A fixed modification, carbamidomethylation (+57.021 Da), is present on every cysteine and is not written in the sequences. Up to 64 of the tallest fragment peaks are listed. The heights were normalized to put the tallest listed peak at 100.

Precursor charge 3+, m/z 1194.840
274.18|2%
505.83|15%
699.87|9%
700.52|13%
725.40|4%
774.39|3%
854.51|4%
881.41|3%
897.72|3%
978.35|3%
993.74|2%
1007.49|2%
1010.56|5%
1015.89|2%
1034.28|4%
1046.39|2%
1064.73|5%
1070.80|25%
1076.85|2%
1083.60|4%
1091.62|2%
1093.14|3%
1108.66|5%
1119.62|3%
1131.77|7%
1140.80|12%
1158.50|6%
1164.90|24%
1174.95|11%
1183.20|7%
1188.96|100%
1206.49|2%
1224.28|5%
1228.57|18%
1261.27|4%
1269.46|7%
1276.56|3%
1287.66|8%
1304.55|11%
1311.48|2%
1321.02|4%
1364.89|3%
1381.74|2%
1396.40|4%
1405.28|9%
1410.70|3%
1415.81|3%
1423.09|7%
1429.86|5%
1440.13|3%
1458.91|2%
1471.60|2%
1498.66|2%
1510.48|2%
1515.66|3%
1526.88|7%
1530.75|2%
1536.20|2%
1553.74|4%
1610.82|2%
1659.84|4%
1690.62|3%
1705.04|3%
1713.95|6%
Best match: CVDRNECQEIPNICSHGDCIDREGGYICR
Certainty: fairly high, 90%
Mods: only the fixed ones
Molecular formula: C141H224N48O52S5
Monoisotopic mass: 3581.4963 Da
Organism: Pogona vitticeps
Peak assignments: y(8)^2+ (505.83) | y(11)^2+ (699.87) | y(6) (725.40) | b(6) (774.39) | y(8) (1010.56) | y(18)^2+ (1091.62) | b(18)^2+ (1093.14) | b(19)-17^2+ (1164.90) | p-18^3+ (1188.96) | y(21)^2+ (1261.27) | a(10) (1276.56) | b(10) (1304.55) | y(23)^2+ (1405.28) | b(23)^2+ (1429.86) | b(12)-17 (1498.66) | b(12) (1515.66) | y(25)^2+ (1526.88) | y(13)-17 (1553.74)

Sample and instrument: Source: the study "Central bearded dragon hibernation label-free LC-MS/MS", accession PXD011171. The sample derives from Pogona vitticeps. Enzyme: trypsin. Analysis was carried out on Orbitrap Fusion Lumos. MS2 resolution: low (0.5 m/z tolerance).